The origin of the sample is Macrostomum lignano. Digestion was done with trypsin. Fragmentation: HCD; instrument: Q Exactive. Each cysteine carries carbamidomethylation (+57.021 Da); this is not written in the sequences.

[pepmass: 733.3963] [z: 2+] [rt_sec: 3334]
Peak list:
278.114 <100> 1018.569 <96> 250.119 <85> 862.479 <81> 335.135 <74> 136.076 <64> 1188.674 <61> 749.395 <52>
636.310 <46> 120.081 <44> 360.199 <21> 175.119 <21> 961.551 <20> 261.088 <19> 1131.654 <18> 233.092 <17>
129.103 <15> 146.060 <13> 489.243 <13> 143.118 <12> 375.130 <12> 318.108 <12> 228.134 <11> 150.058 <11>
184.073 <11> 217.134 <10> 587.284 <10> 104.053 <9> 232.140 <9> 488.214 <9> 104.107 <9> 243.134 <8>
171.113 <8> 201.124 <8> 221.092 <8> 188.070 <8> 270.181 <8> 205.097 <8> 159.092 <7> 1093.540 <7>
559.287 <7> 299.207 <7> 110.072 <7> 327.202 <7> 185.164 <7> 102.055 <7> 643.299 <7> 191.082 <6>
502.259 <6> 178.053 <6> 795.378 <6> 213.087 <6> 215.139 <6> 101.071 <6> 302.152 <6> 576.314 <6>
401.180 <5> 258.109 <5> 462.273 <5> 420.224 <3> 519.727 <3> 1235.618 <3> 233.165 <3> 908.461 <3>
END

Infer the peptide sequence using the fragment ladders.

Precursor m/z 733.3963 at 2+ works out to 1464.778 Da neutral mass.

y ladder, starting at 19.018 for water plus a proton, read from the C-terminus:
y1 175.119: +156.101 = R
y2 232.140: +57.021 = G
y3 360.199: +128.059 = Q
y4 489.243: +129.044 = E
y5 636.310: +147.067 = F
y6 749.395: +113.085 = L/I
y7 862.479: +113.084 = L/I
y8 961.551: +99.072 = V
y9 1018.569: +57.018 = G
y10 1131.654: +113.085 = L/I
y11 1188.674: +57.020 = G
Interval from the last y ion to the full peptide (MH+): 277.11 = a mass that would fit N + Y

The b-ion series, read from the N-terminus, with a start of 1.007 (one proton):
b2 278.114: +277.107 = a mass that would fit N + Y
b3 335.135: +57.021 = G

The steps fix {277.107}GLGVLLFEQGR, where a mass stands for residues that they leave open. Mass does not tell L from I, so L stands for either.

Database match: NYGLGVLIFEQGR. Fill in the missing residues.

Gap 277.107 -> NY (277.106)
Its calculated mass is 1464.773 Da, and the precursor gives 1464.778.

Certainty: 0.99
Peak labels:
| m/z | ion |
|---|---|
| 101.071 | immonium Q |
| 102.055 | immonium E |
| 120.081 | immonium F |
| 136.076 | immonium Y |
| 143.118 | internal-GL-CO |
| 171.113 | internal-GL |
| 175.119 | y1 |
| 221.092 | internal-YG |
| 228.134 | internal-GLG |
| 232.140 | y2 |
| 250.119 | a2 |
| 258.109 | internal-EQ |
| 261.088 | b2-NH3 |
| 270.181 | internal-LGV |
| 278.114 | b2 |
| 318.108 | b3-NH3 |
| 327.202 | internal-GLGV |
| 335.135 | b3 |
| 360.199 | y3 |
| 488.214 | b5-NH3 |
| 489.243 | y4 |
| 587.284 | b6-NH3 |
| 636.310 | y5 |
| 749.395 | y6 |
| 862.479 | y7 |
| 961.551 | y8 |
| 1018.569 | y9 |
| 1131.654 | y10 |
| 1188.674 | y11 |